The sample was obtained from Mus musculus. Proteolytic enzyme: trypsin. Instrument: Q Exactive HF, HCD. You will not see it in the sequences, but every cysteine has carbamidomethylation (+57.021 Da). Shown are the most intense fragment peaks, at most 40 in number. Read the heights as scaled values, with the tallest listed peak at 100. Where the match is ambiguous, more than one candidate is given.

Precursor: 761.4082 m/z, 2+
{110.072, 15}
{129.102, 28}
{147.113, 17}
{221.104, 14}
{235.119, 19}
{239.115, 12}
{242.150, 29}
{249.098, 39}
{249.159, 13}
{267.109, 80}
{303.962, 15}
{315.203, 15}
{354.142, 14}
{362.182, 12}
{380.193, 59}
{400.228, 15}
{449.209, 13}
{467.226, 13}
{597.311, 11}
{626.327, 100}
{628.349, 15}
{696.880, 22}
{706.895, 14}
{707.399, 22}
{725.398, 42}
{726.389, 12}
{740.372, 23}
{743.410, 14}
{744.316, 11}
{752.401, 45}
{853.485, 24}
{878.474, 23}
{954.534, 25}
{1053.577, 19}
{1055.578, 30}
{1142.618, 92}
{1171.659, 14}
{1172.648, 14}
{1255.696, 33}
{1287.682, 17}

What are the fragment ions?
110.072: Imm-H, 239.115: a2, 249.098: b2-18, 267.109: b2, 362.182: b3-18, 380.193: b3, 400.228: y3, 449.209: b4-18, 467.226: b4, 626.327: y5, 628.349: y11^2, 696.880: y12^2, 725.398: y6, 752.401: precursor-18^2, 853.485: y7, 878.474: b8-18, 954.534: y8, 1055.578: y9, 1142.618: y10, 1255.696: y11

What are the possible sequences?
* EHISTTKVPEQPR (0.90)

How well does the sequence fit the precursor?
We calculate m/z 761.4046, so the error is +4.7 ppm.

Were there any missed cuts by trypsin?
Yes, 1: after K7.

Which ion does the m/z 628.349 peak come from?
mz=628.349; ion=y11^2; description=the last 11 residues (ISTTKVPEQPR), charge 2+

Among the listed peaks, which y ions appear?
y3, y5, y6, y7, y8, y9, y10, y11 and y12.